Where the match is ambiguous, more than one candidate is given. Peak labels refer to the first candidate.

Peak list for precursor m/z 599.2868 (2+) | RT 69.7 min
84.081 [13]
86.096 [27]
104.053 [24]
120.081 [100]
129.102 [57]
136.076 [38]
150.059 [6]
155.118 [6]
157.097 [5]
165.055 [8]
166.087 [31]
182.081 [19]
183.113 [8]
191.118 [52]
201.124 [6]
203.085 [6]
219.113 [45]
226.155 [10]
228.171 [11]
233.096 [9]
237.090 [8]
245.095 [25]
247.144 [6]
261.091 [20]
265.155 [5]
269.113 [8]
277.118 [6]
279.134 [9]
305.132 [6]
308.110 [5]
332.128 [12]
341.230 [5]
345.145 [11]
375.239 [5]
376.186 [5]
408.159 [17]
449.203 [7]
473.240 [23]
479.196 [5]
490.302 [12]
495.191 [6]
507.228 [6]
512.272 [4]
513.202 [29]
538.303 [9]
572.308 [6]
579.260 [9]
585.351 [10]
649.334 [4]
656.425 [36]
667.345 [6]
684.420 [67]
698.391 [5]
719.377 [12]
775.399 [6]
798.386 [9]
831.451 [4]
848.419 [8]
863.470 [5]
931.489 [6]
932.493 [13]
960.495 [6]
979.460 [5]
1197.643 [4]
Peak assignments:
182.081: y1 +Y
345.145: y2 +Y
473.240: y3 +K
572.308: y4 +V
719.377: y5 +F
848.419: y6 +E
979.460: y7 +M
219.113: b2 +FA
479.196: b4 +ME
191.118: a2
332.128: internal AME
375.239: internal FVK
376.186: internal EFV
408.159: internal MEF
507.228: internal MEFV
538.303: internal FVKY
84.081: immonium K-NH3
104.053: immonium M
120.081: immonium F
136.076: immonium Y
Proposed sequence: FAMEFVKYY
Certainty: high
PTMs: none
Theoretical neutral mass: 1196.5576 Da
Matched intensity: 43%
From protein: E3 ubiquitin-protein ligase UBR1 (UBR1, Q8IWV7)
Location: 388-396
Species: Homo sapiens
Precursor neutral mass: 1196.559 Da
Further peaks fit a co-eluting peptide: RALPFVPM(ox)SY, charge 2, m/z 598.81; its peaks: y2 269.113, b3 341.230, y4 513.202, b5 585.351, b6 684.420

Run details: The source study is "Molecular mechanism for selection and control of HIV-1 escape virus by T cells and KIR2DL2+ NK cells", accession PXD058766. The study's record names Homo sapiens and Human immunodeficiency virus 1. Sample conditions: strain: CD4.221-C*12:02; material: B lymphoblastoid cells; treatment: HIV-1 NL4-3 PolV472A infection; genotype: virus Pol V472A mutant; time: 3 days post infection; extract: HLA class I peptides (W6/32 immunoprecipitation); fraction: even fraction pool. These are peptides measured without any protease digest. The experiment used Q Exactive HF as its mass spectrometer.